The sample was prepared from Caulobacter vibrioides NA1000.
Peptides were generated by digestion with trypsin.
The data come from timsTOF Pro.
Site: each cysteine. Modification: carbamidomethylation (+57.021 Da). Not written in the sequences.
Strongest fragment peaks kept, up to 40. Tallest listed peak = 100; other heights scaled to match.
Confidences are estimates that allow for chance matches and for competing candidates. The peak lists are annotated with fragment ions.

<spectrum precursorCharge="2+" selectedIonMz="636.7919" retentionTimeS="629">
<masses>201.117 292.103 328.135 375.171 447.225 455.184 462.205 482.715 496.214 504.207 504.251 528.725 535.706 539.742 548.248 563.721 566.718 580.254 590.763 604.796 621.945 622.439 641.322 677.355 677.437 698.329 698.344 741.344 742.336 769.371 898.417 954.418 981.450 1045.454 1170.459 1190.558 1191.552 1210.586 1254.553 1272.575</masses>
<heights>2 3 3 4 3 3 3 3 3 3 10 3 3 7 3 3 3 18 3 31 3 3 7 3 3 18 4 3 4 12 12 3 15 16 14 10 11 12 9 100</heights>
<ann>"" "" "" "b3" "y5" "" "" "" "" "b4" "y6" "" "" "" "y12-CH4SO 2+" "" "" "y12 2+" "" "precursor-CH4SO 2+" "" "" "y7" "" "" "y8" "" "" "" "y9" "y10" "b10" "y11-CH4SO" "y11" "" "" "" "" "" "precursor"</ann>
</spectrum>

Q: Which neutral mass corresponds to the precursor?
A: Taking the proton mass 1.00728 off the m/z and then multiplying by 2 gives 1271.569 Da.

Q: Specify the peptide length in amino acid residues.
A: 13 residues.

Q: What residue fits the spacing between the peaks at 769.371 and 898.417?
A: The residue mass of glutamate (E) is 129.043, which matches the gap of 129.046.

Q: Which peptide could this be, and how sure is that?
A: {"INM(ox)EAGHGGASGR": "99%"}

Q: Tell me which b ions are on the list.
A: b3, b4 and b10.

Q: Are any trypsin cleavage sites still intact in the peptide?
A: There are none.